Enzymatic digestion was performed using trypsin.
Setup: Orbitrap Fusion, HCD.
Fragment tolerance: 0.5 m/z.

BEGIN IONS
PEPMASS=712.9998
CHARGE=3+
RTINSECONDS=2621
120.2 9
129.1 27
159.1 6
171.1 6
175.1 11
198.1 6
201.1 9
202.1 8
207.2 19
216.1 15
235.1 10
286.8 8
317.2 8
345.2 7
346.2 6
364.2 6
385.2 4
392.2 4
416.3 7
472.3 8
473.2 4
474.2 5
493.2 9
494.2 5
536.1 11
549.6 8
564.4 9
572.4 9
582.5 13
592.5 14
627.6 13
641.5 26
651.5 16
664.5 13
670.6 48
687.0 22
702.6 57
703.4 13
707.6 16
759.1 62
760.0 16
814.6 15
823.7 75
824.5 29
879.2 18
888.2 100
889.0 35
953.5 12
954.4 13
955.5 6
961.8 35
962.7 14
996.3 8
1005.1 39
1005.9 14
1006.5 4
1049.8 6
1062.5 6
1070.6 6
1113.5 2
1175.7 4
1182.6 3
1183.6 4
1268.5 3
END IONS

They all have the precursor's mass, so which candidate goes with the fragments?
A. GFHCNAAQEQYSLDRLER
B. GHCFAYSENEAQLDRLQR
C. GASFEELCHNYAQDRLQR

The peptide is GASFEELCHNYAQDRLQR (C). A count of matched b and y ions gives 5 for A, 6 for B and 15 for C.

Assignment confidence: 0.99
Assigned peaks:
ion	m/z
y1	175.1
y3	416.3
y4	572.4
y4(2+)	286.8
y8	1049.8
y9(2+)	582.5
y11(2+)	702.6
y12(2+)	759.1
y13(2+)	823.7
y13(3+)	549.6
y14(2+)	888.2
y14(3+)	592.5
y15(2+)	961.8
y15(3+)	641.5
y16(2+)	1005.1
y16(3+)	670.6
b2	129.1
b3	216.1
y13-18(2+)	814.6
y14-18(2+)	879.2
b3-18	198.1
b4-18	345.2
b5-18	474.2
F immonium	120.2